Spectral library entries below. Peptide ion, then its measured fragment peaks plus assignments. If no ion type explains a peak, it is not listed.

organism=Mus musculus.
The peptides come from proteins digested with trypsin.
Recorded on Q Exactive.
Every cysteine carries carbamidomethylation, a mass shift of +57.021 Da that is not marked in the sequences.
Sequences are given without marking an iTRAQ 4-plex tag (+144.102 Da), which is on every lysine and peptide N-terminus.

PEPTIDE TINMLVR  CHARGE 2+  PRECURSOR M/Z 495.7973
```
    145.108=1.000 intact tag
    158.092=0.158 y_1-NH3
    175.119=0.877 y_1
    218.161=0.244 a_1
    246.157=0.233 b_1
    257.161=0.109 y_2-NH3
    359.175=0.168 INM internal
    359.241=0.064 b_2
    370.244=0.064 y_3-NH3
    387.271=0.069 y_3
    473.284=0.367 b_3
    518.312=0.093 y_4
    576.330=0.122 a_4
    586.315=0.088 b_4-H2O
    604.325=0.377 b_4
    615.328=0.080 y_5-NH3
    632.355=0.303 y_5
    717.408=0.126 b_5
    745.439=0.488 y_6
```
P(correct): 0.99